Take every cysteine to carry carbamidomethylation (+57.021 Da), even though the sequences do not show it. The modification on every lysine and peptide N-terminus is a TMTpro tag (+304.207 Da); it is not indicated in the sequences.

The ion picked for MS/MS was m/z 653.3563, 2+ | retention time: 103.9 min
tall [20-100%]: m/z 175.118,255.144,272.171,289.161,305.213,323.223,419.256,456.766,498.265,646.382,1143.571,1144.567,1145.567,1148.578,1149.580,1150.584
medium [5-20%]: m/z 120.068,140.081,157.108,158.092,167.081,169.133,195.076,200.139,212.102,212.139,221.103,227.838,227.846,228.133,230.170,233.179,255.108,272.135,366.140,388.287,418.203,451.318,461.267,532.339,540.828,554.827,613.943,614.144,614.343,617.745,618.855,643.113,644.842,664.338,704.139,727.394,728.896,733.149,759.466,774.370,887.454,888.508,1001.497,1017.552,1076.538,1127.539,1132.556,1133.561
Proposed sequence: NINLEENR (0.99)
Theoretical neutral mass: 1304.7009 Da; Cleavages seen: 7 of 7; Taxon: Homo sapiens; Observed mass: 1304.698 Da; Residues whose order the peaks leave open: none
Fragment matches:
m/z 157.108: y1-H2O
m/z 158.092: y1-NH3
m/z 175.118: y1
m/z 272.135: y2-NH3
m/z 289.161: y2
m/z 305.213: tag ion
m/z 418.203: y3
m/z 419.256: b1
m/z 532.339: b2
m/z 644.842: precursor-NH3 2+
m/z 646.382: b3
m/z 759.466: b4
m/z 774.370: y6
m/z 887.454: y7
m/z 888.508: b5
m/z 1017.552: b6

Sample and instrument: This one is from Homo sapiens. For digestion, trypsin was used. Fragmentation | HCD.